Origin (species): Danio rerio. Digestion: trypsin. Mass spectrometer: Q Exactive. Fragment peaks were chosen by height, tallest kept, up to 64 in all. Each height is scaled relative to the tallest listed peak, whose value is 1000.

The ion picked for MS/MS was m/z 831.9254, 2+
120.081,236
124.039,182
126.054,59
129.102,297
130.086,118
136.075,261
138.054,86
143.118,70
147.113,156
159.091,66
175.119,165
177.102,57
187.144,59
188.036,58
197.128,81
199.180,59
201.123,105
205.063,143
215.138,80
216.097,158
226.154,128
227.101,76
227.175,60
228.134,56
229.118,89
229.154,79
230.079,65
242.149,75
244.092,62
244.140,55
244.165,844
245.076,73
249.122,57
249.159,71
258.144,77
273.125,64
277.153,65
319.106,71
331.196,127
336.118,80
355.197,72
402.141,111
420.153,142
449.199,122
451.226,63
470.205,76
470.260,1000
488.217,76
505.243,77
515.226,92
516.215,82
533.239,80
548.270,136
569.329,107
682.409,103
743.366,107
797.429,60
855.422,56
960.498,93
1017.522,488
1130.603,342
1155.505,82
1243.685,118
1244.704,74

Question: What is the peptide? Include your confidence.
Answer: GM(ox)NTLIGYDLVPEPK [confident, 99%]

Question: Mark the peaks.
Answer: y1-H2O (129.102), y1-NH3 (130.086), immonium Y (136.075), y1 (147.113), int(TL-CO) (187.144), int(VP) (197.128), int(LI-CO) (199.180), int(DL-CO) (201.123), b2 (205.063), int(TL) (215.138), int(NT) (216.097), y2-H2O (226.154), int(PE) (227.101), int(LI) (227.175), int(DL) (229.118), y2 (244.165), b3 (319.106), int(GYD) (336.118), y3-H2O (355.197), b4-H2O (402.141), b4 (420.153), int(IGYD) (449.199), y4 (470.260), a5 (505.243), b5-H2O (515.226), b5-NH3 (516.215), b5 (533.239), y5 (569.329), y6 (682.409), y7 (797.429), y8 (960.498), y9 (1017.522), y10 (1130.603), y11 (1243.685)

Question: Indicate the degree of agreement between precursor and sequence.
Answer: The theoretical m/z is 831.9240, which gives an error of +1.7 ppm.

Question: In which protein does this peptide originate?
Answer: Cytochrome c oxidase subunit 5A, mitochondrial (cox5aa, Q4VBU7), residues 64 to 78 (other genes whose proteins hold it: 1).

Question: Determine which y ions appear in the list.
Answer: y1, y2, y4, y5, y6, y7, y8, y9, y10 and y11.

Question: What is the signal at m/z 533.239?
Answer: The identity of the m/z 533.239 peak is b5: the first 5 residues (GMNTL), charge 1+.